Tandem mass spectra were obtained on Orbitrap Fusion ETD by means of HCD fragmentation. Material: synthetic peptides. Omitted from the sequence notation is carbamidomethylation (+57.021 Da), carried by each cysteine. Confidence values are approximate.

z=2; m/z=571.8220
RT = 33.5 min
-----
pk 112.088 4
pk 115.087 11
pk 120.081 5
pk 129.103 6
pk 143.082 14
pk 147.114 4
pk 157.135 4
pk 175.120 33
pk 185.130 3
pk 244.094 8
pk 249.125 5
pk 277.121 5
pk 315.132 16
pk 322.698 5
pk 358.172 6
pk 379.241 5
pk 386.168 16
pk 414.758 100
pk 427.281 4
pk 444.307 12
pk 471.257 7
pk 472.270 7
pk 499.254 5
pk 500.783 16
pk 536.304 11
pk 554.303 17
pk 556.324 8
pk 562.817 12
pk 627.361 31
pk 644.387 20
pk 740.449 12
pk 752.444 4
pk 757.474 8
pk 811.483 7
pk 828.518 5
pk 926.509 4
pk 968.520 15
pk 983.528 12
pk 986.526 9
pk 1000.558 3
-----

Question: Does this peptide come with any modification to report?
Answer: No modifications to list.

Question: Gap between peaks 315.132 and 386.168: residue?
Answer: It works out to 71.036, which fits alanine (A) (residue mass 71.037).

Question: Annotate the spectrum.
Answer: 175.120: y1 +R; 444.307: y3 +IR; 644.387: y5 +AE; 322.698: y5++; 757.474: y6 +I; 379.241: y6++; 828.518: y7 +A; 414.758: y7++; 472.270: y8++ +D; 1000.558: y9 +G; 500.783: y9++; 536.304: y10++ +A; 143.082: b2 +AA; 315.132: b4 +GD; 386.168: b5 +A; 499.254: b6 +I; 968.520: b10; 427.281: y3-NH3; 556.324: y4-NH3; 627.361: y5-NH3; 740.449: y6-NH3; 811.483: y7-NH3; 926.509: y8-NH3; 983.528: y9-NH3; 115.087: a2; 358.172: a5; 471.257: a6; 562.817: p-H2O++; 157.135: int AI-CO; 185.130: int AI; 244.094: int AGD; 112.088: imm R-NH3

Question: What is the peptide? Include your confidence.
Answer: AAGDAIAEIRR, 0.99

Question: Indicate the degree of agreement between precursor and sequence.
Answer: The theoretical value, m/z 571.8175, yields a relative error of +7.9 ppm.